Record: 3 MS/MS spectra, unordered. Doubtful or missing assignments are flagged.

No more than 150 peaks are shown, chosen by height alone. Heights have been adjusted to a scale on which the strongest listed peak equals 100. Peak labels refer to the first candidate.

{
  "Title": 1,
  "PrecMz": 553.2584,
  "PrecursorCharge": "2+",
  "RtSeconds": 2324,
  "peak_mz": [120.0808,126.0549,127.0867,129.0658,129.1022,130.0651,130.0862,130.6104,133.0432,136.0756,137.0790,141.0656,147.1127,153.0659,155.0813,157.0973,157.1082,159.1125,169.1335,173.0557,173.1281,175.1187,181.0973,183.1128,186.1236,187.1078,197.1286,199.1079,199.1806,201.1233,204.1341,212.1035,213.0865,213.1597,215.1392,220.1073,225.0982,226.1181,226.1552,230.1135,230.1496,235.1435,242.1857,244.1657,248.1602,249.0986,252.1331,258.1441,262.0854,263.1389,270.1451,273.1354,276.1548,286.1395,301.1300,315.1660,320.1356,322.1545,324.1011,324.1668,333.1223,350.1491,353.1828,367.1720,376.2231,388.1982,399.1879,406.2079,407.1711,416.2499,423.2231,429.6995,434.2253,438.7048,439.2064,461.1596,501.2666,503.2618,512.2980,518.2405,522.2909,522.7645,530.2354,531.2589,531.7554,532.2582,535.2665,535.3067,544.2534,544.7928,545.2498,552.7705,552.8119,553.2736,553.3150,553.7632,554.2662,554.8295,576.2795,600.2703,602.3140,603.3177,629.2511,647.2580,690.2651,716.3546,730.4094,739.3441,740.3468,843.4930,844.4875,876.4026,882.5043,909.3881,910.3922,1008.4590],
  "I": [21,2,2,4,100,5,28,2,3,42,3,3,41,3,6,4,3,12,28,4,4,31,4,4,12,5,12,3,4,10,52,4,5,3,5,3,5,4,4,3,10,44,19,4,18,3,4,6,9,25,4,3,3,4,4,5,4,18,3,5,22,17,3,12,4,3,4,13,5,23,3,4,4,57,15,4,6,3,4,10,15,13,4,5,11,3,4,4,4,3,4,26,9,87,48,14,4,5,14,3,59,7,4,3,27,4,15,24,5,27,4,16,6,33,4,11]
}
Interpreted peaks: 147.1127: y1 +K | 248.1602: y2 +T | 416.2499: y4 +PA | 576.2795: y5 +C[+57.0215] | 739.3441: y6 +Y | 876.4026: y7 +H | 438.7048: y7(2+) | 230.1135: b2 +[+43.0058]-SV | 367.1720: b3 +H | 530.2354: b4 +Y | 690.2651: b5 +C[+57.0215] | 129.1022: y1-H2O | 130.0862: y1-NH3 | 230.1496: y2-H2O | 429.6995: y7-H2O(2+) | 212.1035: b2-H2O | 544.2534: prec-H2O(2+) | 252.1331: int(PAT-H2O) | 270.1451: int(PAT) | 461.1596: int(HYC[+57.0215]) | 133.0432: imm C(cam) | 136.0756: imm Y | 137.0790: imm Y M+1 | 439.2064: y7(2+) M+1 | 740.3468: y6 M+1
What it could be:
1) [+43.0058]-SVHYC[+57.0215]PATK	moderate, 80%
2) other	very weak, 20%

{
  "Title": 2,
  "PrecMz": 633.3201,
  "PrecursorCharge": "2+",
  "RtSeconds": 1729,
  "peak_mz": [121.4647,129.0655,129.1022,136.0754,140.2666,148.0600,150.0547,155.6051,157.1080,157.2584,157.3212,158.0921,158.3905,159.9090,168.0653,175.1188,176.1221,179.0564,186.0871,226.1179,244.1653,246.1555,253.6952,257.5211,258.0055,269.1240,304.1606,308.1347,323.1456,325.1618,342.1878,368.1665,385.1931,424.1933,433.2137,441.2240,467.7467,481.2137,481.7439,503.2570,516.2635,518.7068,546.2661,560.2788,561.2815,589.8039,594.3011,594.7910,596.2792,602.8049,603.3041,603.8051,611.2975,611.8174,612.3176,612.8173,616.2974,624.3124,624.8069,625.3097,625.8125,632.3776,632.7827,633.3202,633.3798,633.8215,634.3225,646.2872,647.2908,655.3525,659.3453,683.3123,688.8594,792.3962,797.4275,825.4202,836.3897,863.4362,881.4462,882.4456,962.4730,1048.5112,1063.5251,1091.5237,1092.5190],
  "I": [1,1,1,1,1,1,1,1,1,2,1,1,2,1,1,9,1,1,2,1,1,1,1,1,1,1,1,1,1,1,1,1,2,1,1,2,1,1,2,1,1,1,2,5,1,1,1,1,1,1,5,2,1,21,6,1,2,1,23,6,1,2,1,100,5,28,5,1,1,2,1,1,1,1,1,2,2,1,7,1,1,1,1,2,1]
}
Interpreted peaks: no ion series assigned
What it could be: not identified

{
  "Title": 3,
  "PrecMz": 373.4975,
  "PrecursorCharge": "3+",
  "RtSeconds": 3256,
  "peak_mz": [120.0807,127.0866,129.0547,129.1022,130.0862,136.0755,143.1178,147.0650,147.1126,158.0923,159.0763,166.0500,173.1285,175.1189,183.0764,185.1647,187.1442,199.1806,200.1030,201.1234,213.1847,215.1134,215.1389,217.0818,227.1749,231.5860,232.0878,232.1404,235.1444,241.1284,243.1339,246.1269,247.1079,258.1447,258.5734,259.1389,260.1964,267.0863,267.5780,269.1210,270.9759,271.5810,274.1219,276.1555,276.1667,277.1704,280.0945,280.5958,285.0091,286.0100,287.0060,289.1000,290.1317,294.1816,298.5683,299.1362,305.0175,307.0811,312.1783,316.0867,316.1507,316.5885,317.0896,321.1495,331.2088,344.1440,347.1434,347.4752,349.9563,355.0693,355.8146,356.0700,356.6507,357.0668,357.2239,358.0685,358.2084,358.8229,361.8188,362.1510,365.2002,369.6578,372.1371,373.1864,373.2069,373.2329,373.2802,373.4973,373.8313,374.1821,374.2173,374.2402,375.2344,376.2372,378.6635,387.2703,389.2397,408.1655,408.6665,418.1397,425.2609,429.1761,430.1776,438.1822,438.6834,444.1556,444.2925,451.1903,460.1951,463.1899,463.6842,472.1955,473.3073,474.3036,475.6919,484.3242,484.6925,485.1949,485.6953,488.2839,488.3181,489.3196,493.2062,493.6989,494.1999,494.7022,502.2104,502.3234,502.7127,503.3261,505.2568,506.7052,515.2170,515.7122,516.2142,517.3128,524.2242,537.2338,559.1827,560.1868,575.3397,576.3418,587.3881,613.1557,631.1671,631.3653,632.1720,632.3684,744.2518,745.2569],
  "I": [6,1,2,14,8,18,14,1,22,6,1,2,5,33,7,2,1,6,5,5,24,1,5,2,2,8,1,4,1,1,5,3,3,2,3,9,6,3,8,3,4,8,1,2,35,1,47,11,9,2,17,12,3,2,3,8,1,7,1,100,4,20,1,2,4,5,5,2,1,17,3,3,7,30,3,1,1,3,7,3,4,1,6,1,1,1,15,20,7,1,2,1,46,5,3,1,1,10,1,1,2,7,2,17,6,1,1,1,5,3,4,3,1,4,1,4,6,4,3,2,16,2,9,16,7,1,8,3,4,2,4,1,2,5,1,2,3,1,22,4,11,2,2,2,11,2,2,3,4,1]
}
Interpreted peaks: 175.1189: y1 +R | 276.1667: y2 +T | 375.2344: y3 +V | 488.3181: y4 +I | 321.1495: y5(2+) +D[+37.9469] | 378.6635: y6(2+) +D | 460.1951: y7(2+) +Y | 524.2242: y8(2+) +Q | 200.1030: b2 +AQ | 631.1671: b5 +YDD[+37.9469] | 744.2518: b6 +I | 158.0923: y1-NH3 | 259.1389: y2-NH3 | 357.2239: y3-H2O | 358.2084: y3-NH3 | 369.6578: y6-H2O(2+) | 451.1903: y7-H2O(2+) | 515.2170: y8-H2O(2+) | 515.7122: y8-NH3(2+) | 183.0764: b2-NH3 | 613.1557: b5-H2O | 373.4973: prec(3+) | 136.0755: imm Y | 277.1704: y2 M+1 | 373.8313: prec(3+) M+1 | 376.2372: y3 M+1 | 489.3196: y4 M+1 | 516.2142: y8-NH3(2+) M+1 | 632.1720: b5 M+1 | 745.2569: b6 M+1
What it could be:
1) AQYDDIVTR, carrying a calcium ion in place of two protons (+37.947 Da) at an undetermined site	strong, 90%

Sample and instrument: The sample was taken from Homo sapiens. The sample: strain: LX-2; material: hepatic stellate cells (live-cell labeling); comparison: 20 µM DP-PT probe versus 20 µM DP-PT probe plus 100 µM DP. Peptides were generated by digestion with trypsin. Instrument = Q Exactive; fragmentation = HCD.